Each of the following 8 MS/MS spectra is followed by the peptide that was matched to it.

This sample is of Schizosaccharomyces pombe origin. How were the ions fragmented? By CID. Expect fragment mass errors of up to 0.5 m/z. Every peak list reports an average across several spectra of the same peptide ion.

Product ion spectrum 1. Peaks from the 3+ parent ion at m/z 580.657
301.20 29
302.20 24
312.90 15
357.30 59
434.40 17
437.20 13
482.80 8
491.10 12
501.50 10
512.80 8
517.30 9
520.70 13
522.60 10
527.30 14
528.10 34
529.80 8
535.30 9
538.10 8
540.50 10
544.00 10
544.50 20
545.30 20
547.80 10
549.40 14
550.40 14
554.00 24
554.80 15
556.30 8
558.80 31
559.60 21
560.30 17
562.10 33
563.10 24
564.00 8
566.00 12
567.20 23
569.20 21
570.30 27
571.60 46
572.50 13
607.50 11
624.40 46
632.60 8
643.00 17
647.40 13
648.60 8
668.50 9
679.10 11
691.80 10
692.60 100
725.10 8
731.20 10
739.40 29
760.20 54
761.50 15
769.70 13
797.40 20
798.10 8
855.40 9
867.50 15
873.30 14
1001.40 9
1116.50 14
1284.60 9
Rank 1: TPSVDFILQDPAVPIK (99%)
Calculated monoisotopic mass: 1738.9505 Da
Matched intensity: 44%
Bonds covered: 9 of 15
Order taken from the database: T1-F6, P14-I15
Interpreted peaks:
* 357.30 = y3
* 527.30 = y5
* 624.40 = y6
* 312.90 = y6 2+
* 739.40 = y7
* 867.50 = y8
* 434.40 = y8 2+
* 491.10 = y9 2+
* 547.80 = y10 2+
* 647.40 = b6
* 760.20 = b7
* 873.30 = b8
* 437.20 = b8 2+
* 1001.40 = b9
* 501.50 = b9 2+
* 1116.50 = b10
* 558.80 = b10 2+
* 1284.60 = b12
* 643.00 = b12 2+
* 692.60 = b13 2+
* 797.40 = b15 2+

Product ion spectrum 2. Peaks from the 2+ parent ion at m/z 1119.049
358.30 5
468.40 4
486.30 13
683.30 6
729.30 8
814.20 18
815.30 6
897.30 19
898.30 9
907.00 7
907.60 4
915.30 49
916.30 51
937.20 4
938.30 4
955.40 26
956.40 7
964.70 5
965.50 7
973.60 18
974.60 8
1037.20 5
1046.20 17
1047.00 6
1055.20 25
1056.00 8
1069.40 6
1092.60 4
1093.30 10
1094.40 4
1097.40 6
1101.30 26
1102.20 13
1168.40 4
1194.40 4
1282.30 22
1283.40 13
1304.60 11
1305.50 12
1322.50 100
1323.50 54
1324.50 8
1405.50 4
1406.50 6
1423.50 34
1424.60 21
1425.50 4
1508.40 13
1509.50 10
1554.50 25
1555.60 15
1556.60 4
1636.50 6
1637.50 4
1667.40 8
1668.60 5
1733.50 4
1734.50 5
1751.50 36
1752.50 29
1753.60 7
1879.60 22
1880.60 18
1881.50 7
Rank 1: YKDYLMTPVGNPEGADKPNK (99%)
Calculated monoisotopic mass: 2236.0834 Da
Matched intensity: 77%
Bonds covered: 11 of 19
Order taken from the database: Y1-K2, Y4-L5, P8-G10, P12-E13, G14-A15, P18-K20
Interpreted peaks:
* 486.30 = y4
* 729.30 = y7
* 955.40 = y9
* 1069.40 = y10
* 1322.50 = y13
* 1423.50 = y14
* 1554.50 = y15
* 916.30 = y17 2+
* 973.60 = y18 2+
* 683.30 = b5
* 814.20 = b6
* 915.30 = b7
* 1168.40 = b10
* 1282.30 = b11
* 1508.40 = b13
* 1636.50 = b15
* 1751.50 = b16
* 1879.60 = b17
* 937.20 = y9-H2O
* 1304.60 = y13-H2O
* 1305.50 = y13-NH3
* 1405.50 = y14-H2O
* 1406.50 = y14-NH3
* 897.30 = b7-H2O
* 1093.30 = b9-H2O
* 1733.50 = b16-H2O
* 1734.50 = b16-NH3
* 815.30 = b6 M+1
* 956.40 = y9 M+1
* 1283.40 = b11 M+1
* 1323.50 = y13 M+1
* 1424.60 = y14 M+1
* 1509.50 = b13 M+1
* 1555.60 = y15 M+1
* 1637.50 = b15 M+1
* 1752.50 = b16 M+1
* 1880.60 = b17 M+1

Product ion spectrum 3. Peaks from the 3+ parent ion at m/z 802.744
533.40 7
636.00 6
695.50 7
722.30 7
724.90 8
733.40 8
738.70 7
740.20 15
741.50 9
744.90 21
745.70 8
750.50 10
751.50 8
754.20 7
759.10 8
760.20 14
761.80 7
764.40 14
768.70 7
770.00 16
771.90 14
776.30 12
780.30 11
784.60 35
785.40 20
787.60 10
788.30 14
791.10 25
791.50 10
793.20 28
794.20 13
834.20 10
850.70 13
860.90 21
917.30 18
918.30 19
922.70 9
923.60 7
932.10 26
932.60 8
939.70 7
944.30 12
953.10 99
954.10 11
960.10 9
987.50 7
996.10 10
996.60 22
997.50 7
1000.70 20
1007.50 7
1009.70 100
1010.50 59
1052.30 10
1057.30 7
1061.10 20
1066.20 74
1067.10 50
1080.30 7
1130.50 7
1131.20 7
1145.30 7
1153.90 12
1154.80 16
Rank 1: VGEEEYSLYRDHELLAIIKE (99%)
Calculated monoisotopic mass: 2405.2115 Da
Matched intensity: 43%
Bonds covered: 13 of 19
Order taken from the database: G2-E3, S7-L8, Y9-D11, E13-L14, K19-E20
Interpreted peaks:
* 533.40 = y9 2+
* 750.50 = y12 2+
* 850.70 = y14 2+
* 932.10 = y15 2+
* 996.60 = y16 2+
* 1061.10 = y17 2+
* 770.00 = y19 3+
* 740.20 = b12 2+
* 860.90 = b14 2+
* 917.30 = b15 2+
* 953.10 = b16 2+
* 1009.70 = b17 2+
* 1066.20 = b18 2+
* 776.30 = b7-H2O
* 1000.70 = b17-H2O 2+

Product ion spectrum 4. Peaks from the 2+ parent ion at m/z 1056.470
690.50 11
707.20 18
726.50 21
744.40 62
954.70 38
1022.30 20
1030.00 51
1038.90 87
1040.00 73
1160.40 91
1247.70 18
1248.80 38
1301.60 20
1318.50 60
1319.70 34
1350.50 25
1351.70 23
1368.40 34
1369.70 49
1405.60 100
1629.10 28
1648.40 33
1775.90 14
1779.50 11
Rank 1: SVM[+15.9949]NC[+57.0215]VSASSNNTPSIQDGK (90%)
Calculated monoisotopic mass: 2110.9259 Da
Matched intensity: 56%
Bonds covered: 5 of 19
Order taken from the database: S1-V6, S10-T13, P14-K20
Interpreted peaks:
* 744.40 = y7
* 1160.40 = y11
* 1247.70 = y12
* 1318.50 = y13
* 1405.60 = y14
* 707.20 = b6
* 1368.40 = b13
* 726.50 = y7-H2O
* 1301.60 = y13-NH3
* 1022.30 = b10-NH3
* 1350.50 = b13-H2O
* 1775.90 = b17-H2O
* 1319.70 = y13 M+1
* 1351.70 = b13-H2O M+1

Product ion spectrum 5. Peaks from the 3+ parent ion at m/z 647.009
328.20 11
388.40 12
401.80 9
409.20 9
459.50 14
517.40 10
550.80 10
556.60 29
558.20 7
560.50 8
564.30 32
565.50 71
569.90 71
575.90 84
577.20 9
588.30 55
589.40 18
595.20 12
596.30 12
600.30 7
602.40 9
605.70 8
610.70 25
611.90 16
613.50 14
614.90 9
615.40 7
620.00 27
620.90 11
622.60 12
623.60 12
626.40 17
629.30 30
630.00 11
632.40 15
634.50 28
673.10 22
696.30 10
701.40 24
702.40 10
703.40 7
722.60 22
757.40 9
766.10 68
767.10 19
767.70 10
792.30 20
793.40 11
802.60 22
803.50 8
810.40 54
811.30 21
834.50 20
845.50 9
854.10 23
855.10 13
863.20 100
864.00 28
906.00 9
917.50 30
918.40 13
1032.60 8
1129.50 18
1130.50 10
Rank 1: TIGHSVTNPDDTIAELKK (99%)
Calculated monoisotopic mass: 1938.0058 Da
Matched intensity: 59%
Bonds covered: 13 of 17
Order taken from the database: T1-I2, A14-E15, L16-K18
Interpreted peaks:
* 388.40 = y3
* 588.30 = y5
* 701.40 = y6
* 802.60 = y7
* 401.80 = y7 2+
* 917.50 = y8
* 1032.60 = y9
* 1129.50 = y10
* 565.50 = y10 2+
* 622.60 = y11 2+
* 673.10 = y12 2+
* 722.60 = y13 2+
* 766.10 = y14 2+
* 834.50 = y15 2+
* 863.20 = y16 2+
* 575.90 = y16 3+
* 409.20 = b4
* 595.20 = b6
* 696.30 = b7
* 810.40 = b8
* 620.00 = b12 2+
* 560.50 = b11-H2O 2+
* 610.70 = b12-H2O 2+
* 589.40 = y5 M+1
* 702.40 = y6 M+1
* 803.50 = y7 M+1
* 811.30 = b8 M+1
* 918.40 = y8 M+1
* 1130.50 = y10 M+1

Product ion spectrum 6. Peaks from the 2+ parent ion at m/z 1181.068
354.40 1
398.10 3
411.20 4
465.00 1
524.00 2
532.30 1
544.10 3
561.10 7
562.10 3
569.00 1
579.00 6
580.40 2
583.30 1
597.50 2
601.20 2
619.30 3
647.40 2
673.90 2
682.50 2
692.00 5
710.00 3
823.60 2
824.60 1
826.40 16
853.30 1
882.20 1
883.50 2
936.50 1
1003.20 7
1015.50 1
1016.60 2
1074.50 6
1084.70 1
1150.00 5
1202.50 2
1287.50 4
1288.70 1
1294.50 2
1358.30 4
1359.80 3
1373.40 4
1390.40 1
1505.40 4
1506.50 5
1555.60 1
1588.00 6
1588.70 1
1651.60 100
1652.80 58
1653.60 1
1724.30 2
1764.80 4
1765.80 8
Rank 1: SVC[+57.0215]SYIPPVAGM[+15.9949]FIWFEVDK (90%)
Calculated monoisotopic mass: 2360.1221 Da
Matched intensity: 50%
Bonds covered: 4 of 19
Order taken from the database: S1-Y5, P7-V9, G11-K20
Interpreted peaks:
* 1287.50 = y10
* 1358.30 = y11
* 1651.60 = y14
* 826.40 = y14 2+
* 1764.80 = y15
* 710.00 = b6
* 1003.20 = b9
* 1074.50 = b10
* 619.30 = y5-H2O
* 579.00 = b5-H2O
* 692.00 = b6-H2O
* 1288.70 = y10 M+1

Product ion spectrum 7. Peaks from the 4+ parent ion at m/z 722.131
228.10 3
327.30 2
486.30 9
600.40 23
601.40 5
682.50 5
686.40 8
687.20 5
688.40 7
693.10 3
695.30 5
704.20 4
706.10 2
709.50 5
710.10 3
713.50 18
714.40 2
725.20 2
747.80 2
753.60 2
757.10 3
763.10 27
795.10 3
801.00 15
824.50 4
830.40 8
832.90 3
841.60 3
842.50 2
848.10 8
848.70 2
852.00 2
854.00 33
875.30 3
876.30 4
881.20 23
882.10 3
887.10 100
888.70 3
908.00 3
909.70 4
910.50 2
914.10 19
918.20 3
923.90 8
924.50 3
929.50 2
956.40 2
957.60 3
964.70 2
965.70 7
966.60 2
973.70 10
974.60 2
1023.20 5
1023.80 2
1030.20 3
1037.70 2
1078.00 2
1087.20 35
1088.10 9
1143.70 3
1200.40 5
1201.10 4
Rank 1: VQVASSSSILHIPHSLSGEDQINPEIK (99%)
Calculated monoisotopic mass: 2884.4931 Da
Matched intensity: 62%
Bonds covered: 9 of 26
Order taken from the database: V1-Q2, A4-L10, H11-E19, P24-I26
Interpreted peaks:
* 486.30 = y4
* 600.40 = y5
* 713.50 = y6
* 956.40 = y8
* 957.60 = y17 2+
* 854.00 = y24 3+
* 887.10 = y25 3+
* 228.10 = b2
* 327.30 = b3
* 965.70 = b19 2+
* 1023.20 = b20 2+
* 1087.20 = b21 2+
* 1143.70 = b22 2+
* 763.10 = b22 3+
* 801.00 = b23 3+
* 914.10 = b26 3+
* 601.40 = y5 M+1
* 714.40 = y6 M+1

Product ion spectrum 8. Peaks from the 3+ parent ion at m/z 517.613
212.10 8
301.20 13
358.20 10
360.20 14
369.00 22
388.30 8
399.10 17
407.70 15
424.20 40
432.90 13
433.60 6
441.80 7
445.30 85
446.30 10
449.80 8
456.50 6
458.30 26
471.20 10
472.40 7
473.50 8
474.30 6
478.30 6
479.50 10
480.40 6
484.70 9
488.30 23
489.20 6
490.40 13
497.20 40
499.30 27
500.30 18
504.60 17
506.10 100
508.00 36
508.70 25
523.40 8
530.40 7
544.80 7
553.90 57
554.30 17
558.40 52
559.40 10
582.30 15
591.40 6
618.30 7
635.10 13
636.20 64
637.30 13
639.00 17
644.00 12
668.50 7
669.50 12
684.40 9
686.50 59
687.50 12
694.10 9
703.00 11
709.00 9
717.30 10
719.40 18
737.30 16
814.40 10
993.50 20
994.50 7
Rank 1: VM[+15.9949]EFLTQQLGLQK (99%)
Calculated monoisotopic mass: 1549.8174 Da
Matched intensity: 58%
Bonds covered: 8 of 12
Order taken from the database: V1-L5
Interpreted peaks:
* 388.30 = y3
* 445.30 = y4
* 558.40 = y5
* 686.50 = y6
* 814.40 = y7
* 407.70 = y7 2+
* 458.30 = y8 2+
* 636.20 = b5
* 737.30 = b6
* 993.50 = b8
* 497.20 = b8 2+
* 553.90 = b9 2+
* 582.30 = b10 2+
* 639.00 = b11 2+
* 703.00 = b12 2+
* 644.00 = y11-H2O 2+
* 358.20 = b3-H2O
* 618.30 = b5-H2O
* 719.40 = b6-H2O
* 360.20 = b6-H2O 2+
* 424.20 = b7-H2O 2+
* 488.30 = b8-H2O 2+
* 544.80 = b9-H2O 2+
* 694.10 = b12-H2O 2+
* 446.30 = y4 M+1
* 559.40 = y5 M+1
* 637.30 = b5 M+1
* 687.50 = y6 M+1
* 994.50 = b8 M+1